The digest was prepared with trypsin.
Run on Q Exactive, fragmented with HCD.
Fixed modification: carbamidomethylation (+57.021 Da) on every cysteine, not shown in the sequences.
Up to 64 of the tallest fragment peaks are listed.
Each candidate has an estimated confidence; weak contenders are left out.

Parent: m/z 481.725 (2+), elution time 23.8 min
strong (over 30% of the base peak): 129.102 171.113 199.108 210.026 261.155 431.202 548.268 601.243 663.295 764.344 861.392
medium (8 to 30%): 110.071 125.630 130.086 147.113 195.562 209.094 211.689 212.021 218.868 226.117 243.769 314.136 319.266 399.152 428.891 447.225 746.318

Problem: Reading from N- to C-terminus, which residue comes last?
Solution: Lysine (K)

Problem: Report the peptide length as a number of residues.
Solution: It contains 9 residues.

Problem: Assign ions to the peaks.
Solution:
y1 +K: 147.113
y2 +N: 261.155
y4 +AD: 447.225
y5 +T: 548.268
y6 +D: 663.295
y7 +T: 764.344
y8 +P: 861.392
y8 2+: 431.202
b2 +TP: 199.108
y1-H2O: 129.102
y1-NH3: 130.086
a2: 171.113
internal PTD: 314.136

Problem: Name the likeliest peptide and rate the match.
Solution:
- TPTDTADNK [firm]

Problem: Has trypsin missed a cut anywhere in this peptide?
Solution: Count: 0.

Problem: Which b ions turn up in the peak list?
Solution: b2.

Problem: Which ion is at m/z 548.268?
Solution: The ion observed at m/z 548.268 is y5. It represents the last 5 residues (TADNK), charge 1+.

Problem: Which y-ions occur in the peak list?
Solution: y1, y2, y4, y5, y6, y7 and y8.